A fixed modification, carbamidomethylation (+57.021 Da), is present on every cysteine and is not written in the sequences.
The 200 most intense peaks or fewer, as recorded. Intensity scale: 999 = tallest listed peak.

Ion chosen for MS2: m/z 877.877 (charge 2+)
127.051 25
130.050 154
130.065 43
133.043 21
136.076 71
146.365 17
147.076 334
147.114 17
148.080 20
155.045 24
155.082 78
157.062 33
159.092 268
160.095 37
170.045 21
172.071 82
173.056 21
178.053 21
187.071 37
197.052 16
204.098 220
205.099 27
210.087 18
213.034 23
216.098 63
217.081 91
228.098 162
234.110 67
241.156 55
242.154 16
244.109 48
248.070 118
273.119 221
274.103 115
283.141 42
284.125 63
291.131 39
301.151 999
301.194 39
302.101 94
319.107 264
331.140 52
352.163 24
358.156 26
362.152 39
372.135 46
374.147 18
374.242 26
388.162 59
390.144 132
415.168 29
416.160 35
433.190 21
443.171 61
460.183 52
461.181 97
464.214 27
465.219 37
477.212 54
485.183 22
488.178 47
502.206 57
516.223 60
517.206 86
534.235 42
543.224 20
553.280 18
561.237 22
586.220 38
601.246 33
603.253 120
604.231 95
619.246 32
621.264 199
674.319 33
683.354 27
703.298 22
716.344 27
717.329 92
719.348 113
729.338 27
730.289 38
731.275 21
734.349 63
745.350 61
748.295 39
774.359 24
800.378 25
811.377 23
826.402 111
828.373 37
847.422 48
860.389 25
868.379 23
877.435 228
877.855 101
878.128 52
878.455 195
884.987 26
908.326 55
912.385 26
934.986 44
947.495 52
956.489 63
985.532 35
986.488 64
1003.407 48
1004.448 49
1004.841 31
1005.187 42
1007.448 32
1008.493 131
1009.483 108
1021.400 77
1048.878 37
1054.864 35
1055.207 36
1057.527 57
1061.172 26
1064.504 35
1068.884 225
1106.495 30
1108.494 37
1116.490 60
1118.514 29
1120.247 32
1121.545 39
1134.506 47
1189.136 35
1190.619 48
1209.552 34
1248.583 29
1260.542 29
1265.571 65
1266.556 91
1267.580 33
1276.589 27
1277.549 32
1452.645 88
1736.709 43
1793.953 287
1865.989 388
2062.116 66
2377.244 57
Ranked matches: {"SCAAAGTECLISGWGNT": "99%"}
PTMs: only the fixed ones | Molecular formula: C71H111N21O27S2 | Monoisotopic mass: 1753.7400 Da | Share of listed intensity explained: 43% | Protein match: Trypsin (P00761) | Organism: Sus scrofa | Precursor neutral mass: 1753.739 Da | Residues the ladder does not order: S1-C2, G6-T7, N16-T17
Ions assigned: 133.043 (immonium C(cam)), 159.092 (immonium W), 160.095 (immonium W 13C), 216.098 (y2-H2O), 217.081 (y2-NH3), 234.110 (y2), 248.070 (b2), 273.119 (y3-H2O), 274.103 (y3-NH3), 291.131 (y3), 301.151 (int. AAGT), 319.107 (b3), 331.140 (int. SGW), 362.152 (a4), 372.135 (b4-H2O), 374.147 (int. CAAA), 388.162 (int. SGWG), 390.144 (b4), 433.190 (a5), 443.171 (b5-H2O), 460.183 (y4-NH3), 461.181 (b5), 477.212 (y4), 516.223 (y5-H2O), 517.206 (y5-NH3), 534.235 (y5), 601.246 (b7-H2O), 603.253 (y6-H2O), 604.231 (y6-NH3), 619.246 (b7), 621.264 (y6), 716.344 (y7-H2O), 717.329 (y7-NH3), 730.289 (b8-H2O), 734.349 (y7), 748.295 (b8), 847.422 (y8), 908.326 (b9), 1003.407 (b10-H2O), 1007.448 (y9), 1021.400 (b10), 1106.495 (a11), 1116.490 (b11-H2O), 1118.514 (y10-H2O), 1134.506 (b11), 1260.542 (b13-H2O), 1276.589 (y12-H2O), 1277.549 (y12-NH3)

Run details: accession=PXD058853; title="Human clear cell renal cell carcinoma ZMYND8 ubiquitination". The sample is from Homo sapiens. Recorded for this sample: strain: HEK293T; material: cell lysate immunoprecipitate; genotype: overexpression of tagged ZMYND8, ubiquitin and SPOP. The enzyme used for digestion was trypsin. Data were collected on LTQ Orbitrap Elite. The peak lists were processed by MaxQuant, which moves fragments of known charge to their 1+ m/z.